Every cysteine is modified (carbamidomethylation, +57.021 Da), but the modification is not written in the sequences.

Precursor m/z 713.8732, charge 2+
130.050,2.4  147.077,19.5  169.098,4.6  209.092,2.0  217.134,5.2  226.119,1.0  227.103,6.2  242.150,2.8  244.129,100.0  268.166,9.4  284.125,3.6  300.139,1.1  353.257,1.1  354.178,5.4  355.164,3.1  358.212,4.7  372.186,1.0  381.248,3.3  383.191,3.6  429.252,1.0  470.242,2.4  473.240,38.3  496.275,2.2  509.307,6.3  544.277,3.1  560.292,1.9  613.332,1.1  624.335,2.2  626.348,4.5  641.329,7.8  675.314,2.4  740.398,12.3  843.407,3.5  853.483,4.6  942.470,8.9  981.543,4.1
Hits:
  MAPFLDPAVIQPQ	0.99
Modified residues: none | Elemental formula: C66H103N15O18S | Calculated monoisotopic mass: 1425.7326 Da | Mass error: -0.5 ppm | Intensity explained: 84% | Backbone bonds with an ion: 8 of 12 | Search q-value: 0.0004
Labelled peaks: 244.129 = y2, 473.240 = internal PFLD, 147.077 = y1, 268.166 = internal PAV, 942.470 = b9, 641.329 = internal PFLDPA, 509.307 = internal PAVIQ, 227.103 = y2-NH3, 354.178 = y3-H2O, 358.212 = internal PFL, 169.098 = internal AP, 383.191 = internal DPAV, 284.125 = internal DPA, 843.407 = b8, 381.248 = internal PAVI, 355.164 = y3-NH3, 242.150 = internal IQ, 130.050 = y1-NH3, 675.314 = b6, 560.292 = b5, 300.139 = b3, 429.252 = internal APFL, 372.186 = y3, 226.119 = y2-H2O

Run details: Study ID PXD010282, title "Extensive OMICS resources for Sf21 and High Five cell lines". The study covers Spodoptera frugiperda and Trichoplusia ni. Experimental condition: strain: High Five; material: cells; extract: tryptic peptides, high pH reversed-phase prefractionated; method: MaxQuant Andromeda peak list, HCD FTMS. The proteins had been digested by trypsin. Multiply charged fragments may be listed at their singly charged m/z, since the data were charge-deconvoluted.